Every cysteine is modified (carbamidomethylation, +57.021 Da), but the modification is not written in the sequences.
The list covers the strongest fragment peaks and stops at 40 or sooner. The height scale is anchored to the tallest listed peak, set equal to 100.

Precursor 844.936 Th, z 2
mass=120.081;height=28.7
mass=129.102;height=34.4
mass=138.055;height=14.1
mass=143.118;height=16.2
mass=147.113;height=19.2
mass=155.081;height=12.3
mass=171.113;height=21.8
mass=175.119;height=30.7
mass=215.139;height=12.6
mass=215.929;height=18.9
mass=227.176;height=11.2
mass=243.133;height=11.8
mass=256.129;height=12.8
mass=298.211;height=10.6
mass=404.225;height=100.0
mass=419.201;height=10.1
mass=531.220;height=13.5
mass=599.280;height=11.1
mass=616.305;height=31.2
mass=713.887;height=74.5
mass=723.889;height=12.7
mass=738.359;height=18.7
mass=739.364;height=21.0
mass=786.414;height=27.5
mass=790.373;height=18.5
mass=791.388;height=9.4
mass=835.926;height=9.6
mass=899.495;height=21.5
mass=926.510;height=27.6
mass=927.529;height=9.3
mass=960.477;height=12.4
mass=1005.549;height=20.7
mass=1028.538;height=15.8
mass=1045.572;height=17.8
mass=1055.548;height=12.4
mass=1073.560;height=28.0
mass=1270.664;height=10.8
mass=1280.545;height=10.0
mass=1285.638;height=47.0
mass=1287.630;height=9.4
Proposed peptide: FDREIEIGIPDATGR
P(correct): 99%
Elemental formula: C73H117N21O25; Share of listed intensity explained: 68%; Bonds covered: 9 of 14; Protein match: vesicle-fusing ATPase (EmuJ_000471600, A0A068XZ47); Location: 356-370; Protein's organism: Echinococcus multilocularis; Measured neutral mass: 1687.857 Da; Residues the ladder does not order: F1-D2, E4-I5, P10-D11, A12-G14
Peak annotations: y1 = 175.119, y4 = 404.225, y6 = 616.305, y8 = 786.414, y9 = 899.495, y10 = 1028.538, y12 = 1270.664, y13 2+ = 713.887, b3 = 419.201, b6 = 790.373, b8 = 960.477, b9 = 1073.560, b11 = 1285.638, y6-NH3 = 599.280, b4-NH3 = 531.220, b9-H2O = 1055.548, a9 = 1045.572, precursor-H2O 2+ = 835.926, int(IG-CO) = 143.118, int(IG) = 171.113, int(EI-CO) = 215.139, int(EI) = 243.133, imm(F) = 120.081

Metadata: This sample is of Echinococcus multilocularis origin. Proteins were digested with trypsin. Fragmentation by HCD.